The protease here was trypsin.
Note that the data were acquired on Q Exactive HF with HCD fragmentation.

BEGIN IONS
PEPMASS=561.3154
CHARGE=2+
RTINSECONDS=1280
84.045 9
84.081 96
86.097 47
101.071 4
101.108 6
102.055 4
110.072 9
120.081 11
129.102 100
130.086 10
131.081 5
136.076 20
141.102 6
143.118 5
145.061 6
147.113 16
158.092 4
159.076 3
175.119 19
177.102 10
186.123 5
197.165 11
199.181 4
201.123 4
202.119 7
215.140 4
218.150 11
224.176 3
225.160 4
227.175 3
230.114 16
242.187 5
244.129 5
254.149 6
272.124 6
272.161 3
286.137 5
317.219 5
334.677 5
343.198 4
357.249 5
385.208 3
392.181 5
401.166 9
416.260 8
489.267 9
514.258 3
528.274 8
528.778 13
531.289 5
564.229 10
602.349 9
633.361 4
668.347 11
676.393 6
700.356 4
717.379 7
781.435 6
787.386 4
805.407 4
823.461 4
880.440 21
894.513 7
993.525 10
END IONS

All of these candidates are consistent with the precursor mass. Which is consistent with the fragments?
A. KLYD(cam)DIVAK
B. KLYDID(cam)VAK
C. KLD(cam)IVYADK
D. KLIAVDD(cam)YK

B. Matched fragment ions of the b and y series: 8 for A, 11 for B, 4 for C and 4 for D.

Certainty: 0.90
Fragment matches: {"147.113": "y1 +K", "218.150": "y2 +A", "317.219": "y3 +V", "489.267": "y4 +D(cam)", "602.349": "y5 +I", "717.379": "y6 +D", "880.440": "y7 +Y", "993.525": "y8 +L", "242.187": "b2 +KL", "633.361": "b5 +YDI", "805.407": "b6 +D(cam)", "129.102": "y1-H2O", "130.086": "y1-NH3", "201.123": "y2-NH3", "700.356": "y6-NH3", "224.176": "b2-H2O", "225.160": "b2-NH3", "101.108": "a1", "385.208": "int. ID(cam)V", "392.181": "int. LYD", "401.166": "int. DID(cam)", "564.229": "int. YDID(cam)", "84.081": "imm(K-NH3)", "86.097": "imm(L/I)", "136.076": "imm(Y)"}